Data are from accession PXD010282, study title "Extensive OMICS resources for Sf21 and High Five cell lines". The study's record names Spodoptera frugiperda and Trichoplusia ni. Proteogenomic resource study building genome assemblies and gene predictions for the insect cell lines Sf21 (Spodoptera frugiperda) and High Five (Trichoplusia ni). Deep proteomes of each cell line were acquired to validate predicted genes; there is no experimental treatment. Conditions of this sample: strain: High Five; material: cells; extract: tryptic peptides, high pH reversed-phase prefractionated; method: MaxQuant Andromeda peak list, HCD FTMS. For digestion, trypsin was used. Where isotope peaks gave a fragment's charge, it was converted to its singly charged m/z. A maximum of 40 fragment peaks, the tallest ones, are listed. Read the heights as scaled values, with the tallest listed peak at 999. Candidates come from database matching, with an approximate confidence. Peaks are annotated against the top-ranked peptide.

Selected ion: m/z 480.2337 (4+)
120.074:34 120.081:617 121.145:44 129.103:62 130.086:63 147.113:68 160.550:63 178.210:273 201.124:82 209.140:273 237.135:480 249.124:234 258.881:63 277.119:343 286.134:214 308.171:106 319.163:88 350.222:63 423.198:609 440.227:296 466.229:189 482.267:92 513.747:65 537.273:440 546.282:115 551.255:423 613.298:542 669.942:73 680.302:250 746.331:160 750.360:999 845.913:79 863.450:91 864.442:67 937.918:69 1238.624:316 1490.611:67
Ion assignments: y1 = 147.113, y3 = 319.163, y4 = 466.229, y5 = 613.298, y6 = 750.360, y7 = 863.450, y9^2+ = 546.282, y10 = 1238.624, b2 = 237.135, b3 = 308.171, b4 = 423.198, b5 = 551.255, b6 = 680.302, y1-H2O = 129.103, y1-NH3 = 130.086, y9-H2O^2+ = 537.273, a2 = 209.140, int(EF-CO) = 249.124, int(EF) = 277.119, int(VIH) = 350.222, F immonium = 120.081
Assignment: HVADQEFEVIHFFGDK
Probability: 0.99
Modifications: none | Elemental formula: C89H124N22O26 | Precursor error: -0.0 ppm | Cleavages seen: 12 of 15 | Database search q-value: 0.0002 | Source protein: Phosphomannomutase (LOC113508098, A0A7E5X131) | Position in protein: 197-212 | Order not fixed by the main ion series: H1-V2, E8-V9, G14-D15